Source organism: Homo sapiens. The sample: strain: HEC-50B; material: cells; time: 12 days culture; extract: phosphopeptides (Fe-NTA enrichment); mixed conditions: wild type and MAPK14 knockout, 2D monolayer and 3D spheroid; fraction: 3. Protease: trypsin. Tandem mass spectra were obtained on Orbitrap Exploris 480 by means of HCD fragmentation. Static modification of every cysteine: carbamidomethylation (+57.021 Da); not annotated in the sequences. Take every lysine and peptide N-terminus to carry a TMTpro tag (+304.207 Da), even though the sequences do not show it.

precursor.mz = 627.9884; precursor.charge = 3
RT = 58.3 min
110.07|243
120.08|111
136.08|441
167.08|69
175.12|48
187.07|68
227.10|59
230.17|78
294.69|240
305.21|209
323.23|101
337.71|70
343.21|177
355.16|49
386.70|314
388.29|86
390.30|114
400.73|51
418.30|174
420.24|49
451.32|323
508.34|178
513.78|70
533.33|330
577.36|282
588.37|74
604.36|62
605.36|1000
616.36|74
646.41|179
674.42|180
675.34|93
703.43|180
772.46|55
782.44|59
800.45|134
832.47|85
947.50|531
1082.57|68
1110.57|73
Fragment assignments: 136.08 [Y immonium], 187.07 [GE internal], 305.21 [whole tag], 337.71 [y4-H3PO4 2+], 386.70 [y4 2+], 390.30 [a1], 418.30 [b1], 451.32 [y1], 508.34 [y2], 533.33 [b2], 577.36 [y3-H3PO4], 646.41 [b3], 674.42 [y4-H3PO4], 675.34 [y3], 703.43 [b4], 832.47 [b5], 947.50 [b6], 1082.57 [a7], 1110.57 [b7]
What it could be:
- LDLGEDYPS[+79.9663]GK, probability 0.99
Modifications: phosphorylation on S9 | Error: +0.8 ppm | Matched intensity: 57% | Backbone bonds with an ion: 10 of 10 | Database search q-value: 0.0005 | Order not fixed by the main ion series: none